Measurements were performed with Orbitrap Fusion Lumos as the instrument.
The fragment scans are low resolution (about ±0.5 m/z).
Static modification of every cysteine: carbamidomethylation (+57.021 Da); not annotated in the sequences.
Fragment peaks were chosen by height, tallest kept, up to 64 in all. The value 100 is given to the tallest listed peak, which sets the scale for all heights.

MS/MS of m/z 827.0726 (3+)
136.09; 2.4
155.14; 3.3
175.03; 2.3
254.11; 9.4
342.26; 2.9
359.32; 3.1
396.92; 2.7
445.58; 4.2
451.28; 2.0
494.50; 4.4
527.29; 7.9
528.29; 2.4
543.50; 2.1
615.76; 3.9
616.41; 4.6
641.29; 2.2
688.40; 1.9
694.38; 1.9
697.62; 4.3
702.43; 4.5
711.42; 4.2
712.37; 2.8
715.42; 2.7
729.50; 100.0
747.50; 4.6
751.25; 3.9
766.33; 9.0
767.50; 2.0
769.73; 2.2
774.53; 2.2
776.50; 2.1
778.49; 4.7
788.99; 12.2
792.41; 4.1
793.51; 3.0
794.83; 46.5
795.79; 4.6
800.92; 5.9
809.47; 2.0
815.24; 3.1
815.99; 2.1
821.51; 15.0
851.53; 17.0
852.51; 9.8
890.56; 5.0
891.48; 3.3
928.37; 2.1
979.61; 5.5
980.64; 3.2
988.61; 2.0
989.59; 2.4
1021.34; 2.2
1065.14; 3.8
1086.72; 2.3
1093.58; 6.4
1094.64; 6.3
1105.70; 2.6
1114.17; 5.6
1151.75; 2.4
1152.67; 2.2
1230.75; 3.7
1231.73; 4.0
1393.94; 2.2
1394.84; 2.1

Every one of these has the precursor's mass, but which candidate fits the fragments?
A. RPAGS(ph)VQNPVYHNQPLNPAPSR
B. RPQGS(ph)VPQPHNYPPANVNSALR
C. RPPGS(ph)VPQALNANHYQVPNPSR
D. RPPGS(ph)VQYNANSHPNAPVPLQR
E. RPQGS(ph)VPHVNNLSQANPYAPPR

A = RPAGS(ph)VQNPVYHNQPLNPAPSR.

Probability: 99%
Peak labels:
- 794.83: p-H3PO4 3+
- 851.53: y8
- 821.51: p-H2O 3+
- 254.11: b2
- 766.33: b14-H3PO4 2+
- 527.29: y5
- 1093.58: y10
- 979.61: y9
- 890.56: b8
- 697.62: y12 2+
- 792.41: b8-H3PO4
- 615.76: y11 2+
- 1230.75: y11
- 891.48: b8 13C
- 980.64: y9 13C
- 359.32: y3
- 342.26: y3-NH3
- 396.92: b8-H3PO4 2+
- 136.09: imm(Y)
- 528.29: y5 13C
- 641.29: y6
- 776.50: b7
- 988.61: b10-H3PO4
- 451.28: b5-H3PO4